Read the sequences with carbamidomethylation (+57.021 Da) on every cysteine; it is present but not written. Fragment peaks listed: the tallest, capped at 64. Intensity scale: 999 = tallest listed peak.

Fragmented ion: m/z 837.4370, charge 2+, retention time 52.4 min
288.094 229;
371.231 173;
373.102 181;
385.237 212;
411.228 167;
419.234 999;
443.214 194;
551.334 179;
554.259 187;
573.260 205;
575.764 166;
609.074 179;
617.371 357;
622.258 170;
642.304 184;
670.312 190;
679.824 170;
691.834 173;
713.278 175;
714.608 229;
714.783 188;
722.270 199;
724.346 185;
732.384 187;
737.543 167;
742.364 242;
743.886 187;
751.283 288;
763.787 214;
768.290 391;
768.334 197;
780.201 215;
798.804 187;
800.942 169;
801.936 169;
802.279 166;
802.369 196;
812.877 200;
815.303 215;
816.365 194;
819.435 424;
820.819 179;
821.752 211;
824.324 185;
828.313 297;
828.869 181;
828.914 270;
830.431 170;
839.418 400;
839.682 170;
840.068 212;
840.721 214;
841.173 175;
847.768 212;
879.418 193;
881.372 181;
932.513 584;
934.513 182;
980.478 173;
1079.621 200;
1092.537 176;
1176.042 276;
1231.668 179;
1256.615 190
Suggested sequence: KAQDEGLLSDVVPFR
Estimated confidence: fairly confident
Competing matches: n/a
Modified residues: none
Error: -11.3 ppm
Explained intensity: 26%
Neutral mass: 1672.859 Da
Order taken from the database: K1-D4, E5-L7, P13-R15
Identified fragments: y3+ (419.234), y5+ (617.371), y6+ (732.384), y7+ (819.435), y8+ (932.513), y11+ (1231.668), b4+ (443.214), b7+ (742.364), b5-H2O+ (554.259), b7-H2O+ (724.346), precursor-NH3++ (828.914)

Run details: The study asks how antifreeze protein III (AFP III) protects cynomolgus macaque sperm during cryopreservation. Sperm proteomes of three groups were compared: fresh sperm, sperm frozen-thawed without AFP III, and sperm frozen-thawed with 0.1 µg/ml AFP III. Recorded for this sample: organism: Macaca fascicularis; material: sperm. Peptides were generated by digestion with trypsin. Run on timsTOF Pro.